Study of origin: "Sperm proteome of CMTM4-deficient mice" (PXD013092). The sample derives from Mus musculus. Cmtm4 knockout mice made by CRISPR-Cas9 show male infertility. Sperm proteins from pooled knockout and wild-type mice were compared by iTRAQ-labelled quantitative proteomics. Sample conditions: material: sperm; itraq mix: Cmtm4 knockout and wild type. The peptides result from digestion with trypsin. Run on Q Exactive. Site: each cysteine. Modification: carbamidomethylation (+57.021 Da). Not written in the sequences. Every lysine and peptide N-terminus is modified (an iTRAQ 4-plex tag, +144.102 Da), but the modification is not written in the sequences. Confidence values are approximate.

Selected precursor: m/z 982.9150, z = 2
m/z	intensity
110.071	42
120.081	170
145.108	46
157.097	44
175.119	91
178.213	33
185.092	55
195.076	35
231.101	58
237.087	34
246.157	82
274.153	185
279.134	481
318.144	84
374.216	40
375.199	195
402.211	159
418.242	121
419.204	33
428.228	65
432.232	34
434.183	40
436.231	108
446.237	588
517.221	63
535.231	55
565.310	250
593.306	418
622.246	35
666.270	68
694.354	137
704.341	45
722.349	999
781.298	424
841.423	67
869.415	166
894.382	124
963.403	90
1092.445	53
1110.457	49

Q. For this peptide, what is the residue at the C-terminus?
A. Tyrosine (Y)

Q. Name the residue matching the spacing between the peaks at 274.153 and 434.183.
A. Difference 160.030, in line with cysteine (C) with carbamidomethylation (residue mass 160.031).

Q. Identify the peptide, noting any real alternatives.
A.
1. ECTMDLSEFMNPSPY (confident, 99%)

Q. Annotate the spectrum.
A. F immonium at 120.081; whole tag at 145.108; a1 at 246.157; b1 at 274.153; y2 at 279.134; b2 at 434.183; b3-H2O at 517.221; b3 at 535.231; b4 at 666.270; b5 at 781.298; b6 at 894.382; b7-H2O at 963.403; b8-H2O at 1092.445; b8 at 1110.457

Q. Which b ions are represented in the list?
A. b1, b2, b3, b4, b5, b6 and b8.

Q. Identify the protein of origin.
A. H(+)/Cl(-) exchange transporter 7 (Clcn7, O70496), residues 730 to 744.

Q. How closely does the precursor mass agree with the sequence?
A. Since the calculated m/z is 982.9135, the error works out to +1.6 ppm.